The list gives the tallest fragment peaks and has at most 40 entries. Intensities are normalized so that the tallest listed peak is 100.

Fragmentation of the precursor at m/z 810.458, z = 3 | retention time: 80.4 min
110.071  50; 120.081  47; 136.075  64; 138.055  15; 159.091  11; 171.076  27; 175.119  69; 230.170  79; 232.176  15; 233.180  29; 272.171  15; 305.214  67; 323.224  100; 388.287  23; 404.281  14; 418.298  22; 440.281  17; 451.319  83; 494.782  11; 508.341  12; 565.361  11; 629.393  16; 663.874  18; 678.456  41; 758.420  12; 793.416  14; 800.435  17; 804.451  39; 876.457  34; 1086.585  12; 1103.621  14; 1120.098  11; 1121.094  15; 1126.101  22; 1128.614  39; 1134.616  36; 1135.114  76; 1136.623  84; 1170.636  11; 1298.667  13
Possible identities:
* (tmtpro)-EQLSLLDRFTEDAK(tmtpro)R | strong
Formula: C94[13C]14H179N25[15N]4O33
Theoretical neutral mass: 2428.3571 Da
Backbone bonds with an ion: 4 of 14
Protein: Alpha-1-antichymotrypsin (SERPINA3, P01011)
Position in protein: 145-159
Observed mass: 2428.352 Da
Residues whose order the peaks leave open: E1-D7, F9-D12, A13-K14
Ion assignments:
175.12,y1
678.46,y3
1170.64,y7
663.87,y8^2
1103.62,b7
876.46,b12^2
804.45,p-H2O^3
120.08,imm F
305.21,intact tag

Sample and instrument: The sample is from Homo sapiens. Protease: trypsin. How were the spectra acquired? On Orbitrap Exploris 480, using HCD.